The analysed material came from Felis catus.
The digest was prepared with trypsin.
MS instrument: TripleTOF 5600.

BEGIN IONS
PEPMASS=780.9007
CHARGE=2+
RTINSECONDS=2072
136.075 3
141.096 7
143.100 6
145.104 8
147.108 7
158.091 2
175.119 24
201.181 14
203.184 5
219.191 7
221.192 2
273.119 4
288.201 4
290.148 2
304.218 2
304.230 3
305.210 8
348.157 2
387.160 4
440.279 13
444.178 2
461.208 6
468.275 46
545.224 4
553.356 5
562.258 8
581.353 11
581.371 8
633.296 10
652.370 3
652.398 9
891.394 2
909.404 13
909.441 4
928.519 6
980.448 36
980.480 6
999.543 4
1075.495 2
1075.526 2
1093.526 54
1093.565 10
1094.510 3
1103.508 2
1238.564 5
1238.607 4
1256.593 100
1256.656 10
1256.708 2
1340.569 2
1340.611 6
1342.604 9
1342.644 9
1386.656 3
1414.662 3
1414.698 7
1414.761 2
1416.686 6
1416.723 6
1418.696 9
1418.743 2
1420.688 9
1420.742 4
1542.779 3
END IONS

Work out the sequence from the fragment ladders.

Precursor: m/z 780.9007; charge: 2+; neutral mass: 1559.787 Da.

y series (read from the C-terminus; start 19.018, water plus a proton):
y1 175.119: +156.101 = R
y2 290.148: +115.029 = D
y4 461.208: +171.060 = tentatively G + N, order unknown
y5 562.258: +101.050 = T
y6 633.296: +71.038 = A
y8 909.404: +276.108 = tentatively E + F, order unknown
y9 980.448: +71.044 = A
y10 1093.526: +113.078 = L/I
MH+ minus the last y ion: 467.27 = Y with the terminal +304.21

Here is the b series, read from the N-terminus and starting from a proton (1.007):
b1 468.275: +467.268 = Y with the terminal +304.21
b2 581.353: +113.078 = L/I
b3 652.398: +71.045 = A
b5 928.519: +276.121 = tentatively E + F, order unknown
b6 999.543: +71.024 = A

Together the steps give [+304.2054]-YLA<276.121>AT<171.060>DR, with each open stretch written as its mass. Each L may be isoleucine.

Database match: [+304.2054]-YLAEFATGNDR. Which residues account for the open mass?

EF weighs 276.111, for the gap of 276.121.
GN weighs 171.064, for the gap of 171.060.
Calculated mass 1559.789 Da; observed 1559.787 Da.

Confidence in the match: 99%
Peak assignments:
175.12	y1 +R
290.15	y2 +D
461.21	y4 +GN
562.26	y5 +T
633.30	y6 +A
909.40	y8 +EF
980.45	y9 +A
1093.53	y10 +L
468.28	b1 +[+304.2054]-Y
581.35	b2 +L
652.40	b3 +A
928.52	b5 +EF
999.54	b6 +A
158.09	y1-NH3
273.12	y2-NH3
387.16	y3-NH3
444.18	y4-NH3
545.22	y5-NH3
891.39	y8-H2O
1075.53	y10-H2O
440.28	a1
348.16	int(AEF)
136.08	immonium Y